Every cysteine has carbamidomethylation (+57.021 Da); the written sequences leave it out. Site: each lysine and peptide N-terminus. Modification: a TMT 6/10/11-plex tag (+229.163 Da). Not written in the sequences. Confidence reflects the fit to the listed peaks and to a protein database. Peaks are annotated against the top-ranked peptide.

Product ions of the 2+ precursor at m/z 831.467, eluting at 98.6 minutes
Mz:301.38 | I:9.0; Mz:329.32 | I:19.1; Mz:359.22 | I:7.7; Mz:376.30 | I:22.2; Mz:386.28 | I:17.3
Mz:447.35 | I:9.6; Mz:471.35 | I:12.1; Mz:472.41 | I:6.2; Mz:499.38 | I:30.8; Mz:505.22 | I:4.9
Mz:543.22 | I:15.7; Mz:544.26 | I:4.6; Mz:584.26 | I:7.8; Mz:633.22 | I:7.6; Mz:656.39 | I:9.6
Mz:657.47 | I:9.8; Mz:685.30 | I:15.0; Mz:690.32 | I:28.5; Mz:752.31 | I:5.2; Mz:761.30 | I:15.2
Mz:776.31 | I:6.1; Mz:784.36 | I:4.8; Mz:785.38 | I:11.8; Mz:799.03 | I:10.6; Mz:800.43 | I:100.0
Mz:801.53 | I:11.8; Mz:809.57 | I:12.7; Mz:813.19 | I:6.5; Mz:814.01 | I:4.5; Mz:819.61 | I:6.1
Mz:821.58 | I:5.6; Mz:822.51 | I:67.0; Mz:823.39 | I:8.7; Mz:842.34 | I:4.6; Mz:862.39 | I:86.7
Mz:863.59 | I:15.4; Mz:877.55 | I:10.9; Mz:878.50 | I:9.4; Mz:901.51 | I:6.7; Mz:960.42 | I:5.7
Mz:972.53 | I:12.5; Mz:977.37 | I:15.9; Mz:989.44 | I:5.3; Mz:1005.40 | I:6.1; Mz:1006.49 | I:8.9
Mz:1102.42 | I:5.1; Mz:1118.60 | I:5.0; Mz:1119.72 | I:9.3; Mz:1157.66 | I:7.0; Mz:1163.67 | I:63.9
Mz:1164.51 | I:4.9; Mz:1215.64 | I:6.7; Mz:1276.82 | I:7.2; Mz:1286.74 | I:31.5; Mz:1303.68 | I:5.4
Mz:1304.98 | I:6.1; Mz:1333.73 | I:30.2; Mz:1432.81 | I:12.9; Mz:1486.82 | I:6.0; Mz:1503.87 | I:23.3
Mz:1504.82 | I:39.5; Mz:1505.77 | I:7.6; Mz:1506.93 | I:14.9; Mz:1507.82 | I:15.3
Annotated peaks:
y1 +K	376.30
y2 +E	505.22
y3 +Q	633.22
y4 +G	690.32
y5 +A	761.30
y6 +T	862.39
y7 +D	977.37
y8 +W	1163.67
y9 +I	1276.82
y10 +G	1333.73
b1 +V	329.32
b2 +G	386.28
b3 +I	499.38
b4 +W	685.30
b5 +D	800.43
b6 +T	901.51
b7 +A	972.53
b9 +GQ	1157.66
b10 +E	1286.74
y1-NH3	359.22
y7-NH3	960.42
a1	301.38
a3	471.35
a4	657.47
precursor-H2O++	822.51
b5 13C	801.53
y8 13C	1164.51
Leading candidate: VGIWDTAGQEK
Chance of being right: 99%
Modified residues: only the fixed ones; Molecular formula: C69[13C]8H122N16[15N]2O22; Protein: GTP-binding protein (PAPYR_4353, A0ABQ8UQJ9); Protein positions: 63-73; Protein's organism: Paratrimastix pyriformis

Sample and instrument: The sample was prepared from Paratrimastix pyriformis. The sample: material: cells; tmt channels: differential centrifugation subcellular fractions (LOPIT). The digestion used trypsin. MS2 spectra: CID, acquired on Orbitrap Fusion. MS2 resolution: low (0.5 m/z tolerance).